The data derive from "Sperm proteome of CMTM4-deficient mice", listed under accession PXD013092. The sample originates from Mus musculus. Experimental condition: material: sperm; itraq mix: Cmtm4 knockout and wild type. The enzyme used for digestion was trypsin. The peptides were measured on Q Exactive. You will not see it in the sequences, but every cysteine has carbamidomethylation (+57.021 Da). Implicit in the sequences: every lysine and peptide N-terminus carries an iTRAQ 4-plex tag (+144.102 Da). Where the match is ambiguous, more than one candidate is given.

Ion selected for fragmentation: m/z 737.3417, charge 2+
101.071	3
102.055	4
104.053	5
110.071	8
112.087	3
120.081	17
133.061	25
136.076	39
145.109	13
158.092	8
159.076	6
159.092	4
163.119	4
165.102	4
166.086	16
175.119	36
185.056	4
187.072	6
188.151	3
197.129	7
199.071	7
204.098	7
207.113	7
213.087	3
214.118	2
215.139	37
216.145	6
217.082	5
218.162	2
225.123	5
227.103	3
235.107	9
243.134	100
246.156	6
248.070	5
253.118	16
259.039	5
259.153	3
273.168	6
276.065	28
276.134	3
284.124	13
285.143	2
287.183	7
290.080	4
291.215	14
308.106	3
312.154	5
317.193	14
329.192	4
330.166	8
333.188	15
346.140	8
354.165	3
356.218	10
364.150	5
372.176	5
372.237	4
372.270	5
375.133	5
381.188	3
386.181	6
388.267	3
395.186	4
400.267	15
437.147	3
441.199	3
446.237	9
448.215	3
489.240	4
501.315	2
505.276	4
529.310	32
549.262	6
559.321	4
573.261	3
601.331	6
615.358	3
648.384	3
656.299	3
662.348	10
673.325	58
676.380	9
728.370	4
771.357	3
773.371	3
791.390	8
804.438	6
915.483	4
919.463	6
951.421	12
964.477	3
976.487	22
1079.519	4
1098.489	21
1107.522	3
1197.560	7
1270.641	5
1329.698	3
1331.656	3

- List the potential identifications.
  AALEFQDGMYAN [confident, 99%]

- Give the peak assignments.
    133.061 y1+ +N
  204.098 y2+ +A
  216.145 b1+ +A
  287.183 b2+ +A
  400.267 b3+ +L
  529.310 b4+ +E
  676.380 b5+ +F
  804.438 b6+ +Q
  919.463 b7+ +D
  976.487 b8+ +G
  1107.522 b9+ +M
  187.072 y2-NH3+
  188.151 a1+
  372.270 a3+
  501.315 a4+
  648.384 a5+
  101.071 imm. Q
  102.055 imm. E
  104.053 imm. M
  120.081 imm. F
  136.076 imm. Y
  145.109 cleaved tag